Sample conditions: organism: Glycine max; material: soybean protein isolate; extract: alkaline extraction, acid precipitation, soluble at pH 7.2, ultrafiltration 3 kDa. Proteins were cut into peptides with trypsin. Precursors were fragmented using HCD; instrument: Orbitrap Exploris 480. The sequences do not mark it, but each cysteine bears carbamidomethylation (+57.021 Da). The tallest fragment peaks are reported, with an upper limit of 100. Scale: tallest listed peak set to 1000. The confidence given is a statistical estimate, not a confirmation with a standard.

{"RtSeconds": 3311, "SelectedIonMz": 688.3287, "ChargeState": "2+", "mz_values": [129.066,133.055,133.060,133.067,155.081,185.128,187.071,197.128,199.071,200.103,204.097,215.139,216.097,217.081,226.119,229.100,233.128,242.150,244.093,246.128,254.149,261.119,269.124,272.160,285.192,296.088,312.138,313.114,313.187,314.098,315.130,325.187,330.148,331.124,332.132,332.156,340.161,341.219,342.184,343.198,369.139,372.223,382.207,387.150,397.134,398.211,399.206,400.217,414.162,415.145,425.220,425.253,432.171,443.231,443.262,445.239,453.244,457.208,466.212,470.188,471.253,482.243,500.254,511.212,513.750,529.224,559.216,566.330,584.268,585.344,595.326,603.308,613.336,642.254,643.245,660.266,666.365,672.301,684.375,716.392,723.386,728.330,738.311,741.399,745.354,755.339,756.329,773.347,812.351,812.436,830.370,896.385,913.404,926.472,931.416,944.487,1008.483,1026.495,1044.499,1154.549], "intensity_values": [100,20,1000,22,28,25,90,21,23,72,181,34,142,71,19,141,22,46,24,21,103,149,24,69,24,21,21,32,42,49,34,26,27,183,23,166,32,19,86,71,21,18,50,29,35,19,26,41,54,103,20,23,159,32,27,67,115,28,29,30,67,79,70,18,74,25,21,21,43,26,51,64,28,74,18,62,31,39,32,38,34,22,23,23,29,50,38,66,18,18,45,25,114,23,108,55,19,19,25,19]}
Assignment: TNDTPMIGTLAGAN
Est. probability: 99%
PTMs: none
Matched intensity: 75%
Backbone bonds with an ion: 12 of 13
Termini: one end was not made by the enzyme
Ions assigned:
133.060	y1
331.124	b3
204.097	y2
332.156	y4
432.171	b4
261.119	y3
216.097	b2
229.100	internal-PM
913.404	b9-H2O
931.416	b9
415.145	b4-NH3
254.149	internal-IGT-H2O
129.066	internal-AG
187.071	y2-NH3
342.184	internal-PMI
642.254	b6-H2O
200.103	internal-AGA
343.198	internal-GTLA
217.081	internal-DT
500.254	internal-PMIGT
272.160	internal-IGT
445.239	y5
773.347	b7
603.308	y7
660.266	b6
944.487	y10
414.162	b4-H2O
755.339	b7-H2O
314.098	b3-NH3
242.150	internal-LAG
830.370	b8
313.187	internal-LAGA
716.392	y8
315.130	y4-NH3
215.139	internal-TL
313.114	b3-H2O
443.231	internal-TPMI
745.354	a7
613.336	internal-PMIGTL
330.148	internal-TPM
399.206	internal-PMIG
185.128	internal-LA
1044.499	b10
529.224	b5
244.093	y3-NH3
199.071	b2-NH3
926.472	y10-H2O
312.138	internal-TPM-H2O
197.128	internal-TL-H2O
1026.495	b10-H2O
1154.549	b12-H2O
812.351	b8-H2O
511.212	b5-H2O